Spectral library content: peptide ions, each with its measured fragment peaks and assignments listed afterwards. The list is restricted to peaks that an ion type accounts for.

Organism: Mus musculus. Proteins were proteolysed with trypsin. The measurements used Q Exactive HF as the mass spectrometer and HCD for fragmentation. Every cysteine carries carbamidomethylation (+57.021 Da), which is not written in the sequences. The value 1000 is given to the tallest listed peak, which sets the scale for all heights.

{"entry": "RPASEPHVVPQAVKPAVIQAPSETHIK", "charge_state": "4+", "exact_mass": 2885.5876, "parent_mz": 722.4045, "msms": {"129.102": [245, "y1-H2O"], "147.112": [85, "y1"], "268.165": [123, "int PAV"], "297.154": [211, "int PQA"], "388.194": [1000, "b7(2+)"], "396.222": [233, "int VPQA"], "406.218": [130, "y7(2+)"], "437.728": [882, "b8(2+)"], "487.262": [402, "b9(2+)"], "524.319": [105, "int PQAVK"], "541.271": [282, "b5"], "635.338": [148, "b12(2+)"], "638.324": [95, "b6"], "665.321": [103, "int PSETHI"], "684.874": [111, "b13(2+)"], "775.385": [170, "b7"], "811.427": [440, "y7"], "874.453": [81, "b8"], "882.463": [290, "y8"], "957.541": [387, "y18(2+)"], "973.518": [409, "b9"], "993.503": [122, "y9-NH3"], "1007.074": [85, "y19(2+)"], "1010.524": [139, "y9"], "1123.599": [80, "y10"], "1124.608": [80, "y10 13C"], "1390.761": [250, "y13"]}}
How sure: 99%

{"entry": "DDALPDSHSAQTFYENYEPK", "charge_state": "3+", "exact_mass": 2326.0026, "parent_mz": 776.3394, "msms": {"120.080": [313, "imm(F)"], "129.102": [217, "y1-H2O"], "130.086": [127, "y1-NH3"], "136.075": [476, "imm(Y)"], "147.112": [306, "y1"], "203.065": [158, "a2"], "226.154": [98, "y2-H2O"], "231.060": [773, "b2"], "244.164": [638, "y2"], "274.101": [132, "a3"], "302.097": [1000, "b3"], "355.196": [131, "y3-H2O"], "415.180": [62, "b4"], "437.177": [73, "int PDSH"], "524.207": [70, "int PDSHS"], "650.312": [67, "y5"], "779.354": [99, "y6"], "850.879": [65, "y14(2+)"], "942.415": [164, "y7"], "947.916": [78, "y16-H2O(2+)"], "956.917": [202, "y16(2+)"], "957.419": [289, "y16(2+) 13C"], "1089.484": [86, "y8"], "1190.532": [69, "y9"], "1476.659": [91, "y12"]}}
How sure: 99%